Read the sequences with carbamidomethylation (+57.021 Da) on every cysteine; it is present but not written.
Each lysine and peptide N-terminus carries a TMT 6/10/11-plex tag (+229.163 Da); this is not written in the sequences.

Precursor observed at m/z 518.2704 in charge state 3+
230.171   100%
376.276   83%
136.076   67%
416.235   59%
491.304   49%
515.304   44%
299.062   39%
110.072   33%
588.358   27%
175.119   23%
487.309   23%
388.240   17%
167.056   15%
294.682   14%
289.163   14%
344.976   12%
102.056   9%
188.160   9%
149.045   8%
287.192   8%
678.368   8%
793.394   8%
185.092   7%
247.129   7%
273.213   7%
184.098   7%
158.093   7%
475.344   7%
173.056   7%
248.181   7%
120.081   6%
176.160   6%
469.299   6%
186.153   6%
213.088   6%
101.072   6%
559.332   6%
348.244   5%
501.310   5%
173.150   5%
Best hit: GEVYDGDPDK
Reliability: firm, 99%
Modifications: only the fixed ones; Chemical formula: C62[13C]8H107N13[15N]2O24; Monoisotopic mass: 1551.7822 Da; Error: +4.6 ppm; From protein: Mitochondrial import inner membrane translocase subunit TIM44 (Timm44, O35857); Location: 406-415; Residues the ladder does not order: G6-D7
Peak assignments:
230.171   100% <whole tag>
376.276   83% <y1>
136.076   67% <immonium Y>
416.235   59% <b2>
491.304   49% <y2>
515.304   44% <b3>
299.062   39% <?>
110.072   33% <?>
588.358   27% <y3>
175.119   23% <?>
487.309   23% <a3>
388.240   17% <a2>
167.056   15% <?>
294.682   14% <y3^2+>
289.163   14% <?>
344.976   12% <?>
102.056   9% <immonium E>
188.160   9% <?>
149.045   8% <?>
287.192   8% <b1>
678.368   8% <b4>
793.394   8% <b5>
185.092   7% <int DP-28>
247.129   7% <?>
273.213   7% <?>
184.098   7% <?>
158.093   7% <?>
475.344   7% <?>
173.056   7% <int DG>
248.181   7% <?>
120.081   6% <?>
176.160   6% <?>
469.299   6% <?>
186.153   6% <?>
213.088   6% <int DP>
101.072   6% <?>
559.332   6% <?>
348.244   5% <?>
501.310   5% <?>
173.150   5% <?>

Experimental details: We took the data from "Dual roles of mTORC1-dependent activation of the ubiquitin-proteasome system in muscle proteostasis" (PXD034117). The sample analysed here came from Mus musculus. Experimental condition: material: skeletal muscle. Digestion enzyme: trypsin. Note that the instrument was Q Exactive HF.